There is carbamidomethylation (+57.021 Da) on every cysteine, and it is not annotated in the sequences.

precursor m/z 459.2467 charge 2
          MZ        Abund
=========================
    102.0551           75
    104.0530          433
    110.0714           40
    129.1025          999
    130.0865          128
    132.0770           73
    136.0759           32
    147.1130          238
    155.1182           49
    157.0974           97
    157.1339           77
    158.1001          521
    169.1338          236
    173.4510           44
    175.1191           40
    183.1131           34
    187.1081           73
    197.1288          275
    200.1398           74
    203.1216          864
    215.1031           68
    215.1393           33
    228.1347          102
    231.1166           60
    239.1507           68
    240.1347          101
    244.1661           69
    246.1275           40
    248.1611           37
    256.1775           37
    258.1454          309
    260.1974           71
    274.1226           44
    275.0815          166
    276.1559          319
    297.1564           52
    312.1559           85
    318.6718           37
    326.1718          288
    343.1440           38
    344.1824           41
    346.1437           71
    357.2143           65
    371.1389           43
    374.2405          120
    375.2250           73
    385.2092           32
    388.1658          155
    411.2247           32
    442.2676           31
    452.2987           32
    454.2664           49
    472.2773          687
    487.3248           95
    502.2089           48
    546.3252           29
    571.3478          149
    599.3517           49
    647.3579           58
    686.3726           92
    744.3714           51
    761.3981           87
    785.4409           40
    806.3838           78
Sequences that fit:
#1 GVNCLNLK (prob. 0.98)
PTMs: only the fixed ones | Mass error: -1.3 ppm | Source protein: DNA polymerase III subunit gamma/tau (dnaX, D5RCU7) | Precursor neutral mass: 916.479 Da
Marked peaks: 129.1025 [a2], 147.1130 [y1], 388.1658 [internal NCL], 130.0865 [y1-NH3], 374.2405 [y3], 157.0974 [b2], 487.3248 [y4], 761.3981 [y6], 260.1974 [y2], 244.1661 [y4^2+], 357.2143 [y3-NH3], 647.3579 [y5], 744.3714 [y6-NH3], 502.2089 [internal NCLN]
Further peaks fit a co-eluting peptide: MVDVPVEK/2 at m/z 458.74, with 231.1166 [b2], 276.1559 [y2], 346.1437 [b3], 375.2250 [y3], 472.2773 [y4], 571.3478 [y5], 686.3726 [y6], 785.4409 [y7]

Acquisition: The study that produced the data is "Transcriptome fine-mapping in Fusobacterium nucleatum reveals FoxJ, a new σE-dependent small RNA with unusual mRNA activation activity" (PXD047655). The sample was taken from Fusobacterium nucleatum subsp. nucleatum ATCC 23726. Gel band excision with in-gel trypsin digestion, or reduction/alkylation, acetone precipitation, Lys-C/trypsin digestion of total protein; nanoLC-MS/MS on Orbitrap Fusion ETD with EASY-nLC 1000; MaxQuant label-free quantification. Conditions of this sample: strain: ATCC 23726; material: cells; genome: NZ_CP028109.1. The protein sample was treated with trypsin for digestion. Instrument: Orbitrap Fusion; fragmentation: HCD.